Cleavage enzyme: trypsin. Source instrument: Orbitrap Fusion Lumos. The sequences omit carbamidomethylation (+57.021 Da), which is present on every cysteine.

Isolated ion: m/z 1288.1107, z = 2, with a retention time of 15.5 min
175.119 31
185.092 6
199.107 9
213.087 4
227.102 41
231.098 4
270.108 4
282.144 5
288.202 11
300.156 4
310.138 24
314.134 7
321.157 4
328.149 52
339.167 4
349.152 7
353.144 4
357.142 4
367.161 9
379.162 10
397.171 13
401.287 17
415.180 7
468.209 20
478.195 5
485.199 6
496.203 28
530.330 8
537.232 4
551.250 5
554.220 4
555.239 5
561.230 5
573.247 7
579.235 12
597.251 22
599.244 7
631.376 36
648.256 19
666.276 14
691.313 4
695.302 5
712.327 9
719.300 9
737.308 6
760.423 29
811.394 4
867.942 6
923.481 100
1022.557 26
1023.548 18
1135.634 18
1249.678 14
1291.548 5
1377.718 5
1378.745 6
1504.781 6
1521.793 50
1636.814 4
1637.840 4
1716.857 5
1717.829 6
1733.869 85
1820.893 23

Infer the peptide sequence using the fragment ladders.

The neutral mass calculated from the precursor m/z 1288.1107 and charge 2+ is 2574.207 Da.

y series (read from the C-terminus; start 19.018, water plus a proton):
y1 175.119: +156.101 = R
y2 288.202: +113.083 = L/I
y3 401.287: +113.085 = L/I
y4 530.330: +129.043 = E
y5 631.376: +101.046 = T
y6 760.423: +129.047 = E
y7 923.481: +163.058 = Y
y8 1022.557: +99.076 = V
y9 1135.634: +113.077 = L/I
y10 1249.678: +114.044 = N
y 1521.793: +272.115 = a gap that this step does not resolve
y 1636.814: +115.021 = D
y 1733.869: +97.055 = P
y 1820.893: +87.024 = S
From the final y ion to the whole peptide (MH+): 754.32 = a gap that this step does not resolve

b series (read from the N-terminus; start 1.007, a proton):
b 270.108: +269.101 = a gap that this step does not resolve
b 367.161: +97.053 = P
b 496.203: +129.042 = E
b 597.251: +101.048 = T

Between the cleavages of b 597.251 and y 1820.893, by the precursor mass: 158.08 = a gap (could be A + S, or G + T, in either order)

Putting the steps together: [269.101]PET[158.08]SPD[272.115]NLVYETELLR. This is not a full sequence. I and L are not distinguished.

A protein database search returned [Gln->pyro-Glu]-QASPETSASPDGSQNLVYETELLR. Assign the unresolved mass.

269.101 = [Gln->pyro-Glu]-QAS (calculated 269.101)
158.08 = SA (calculated 158.069)
272.115 = GSQ (calculated 272.112)
The peptide's calculated mass is 2574.209 Da.

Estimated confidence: confident, 99%
Fragment assignments:
y1	175.119
internal-SP	185.092
internal-PE-CO	199.107
internal-PD	213.087
internal-PE	227.102
internal-ET	231.098
b3	270.108
y2	288.202
internal-PET-H2O	310.138
internal-SPE	314.134
internal-PET	328.149
a4	339.167
b4-H2O	349.152
internal-SPDG	357.142
b4	367.161
y3	401.287
internal-SPET	415.180
a5	468.209
b5-H2O	478.195
internal-PDGSQ	485.199
b5	496.203
y4	530.330
internal-PETSAS	573.247
b6-H2O	579.235
b6	597.251
internal-PDGSQN	599.244
y5	631.376
b7-H2O	666.276
b8-H2O	737.308
y6	760.423
y7	923.481
y8	1022.557
y9	1135.634
y10	1249.678
y13	1521.793
y14	1636.814
y15	1733.869
y16	1820.893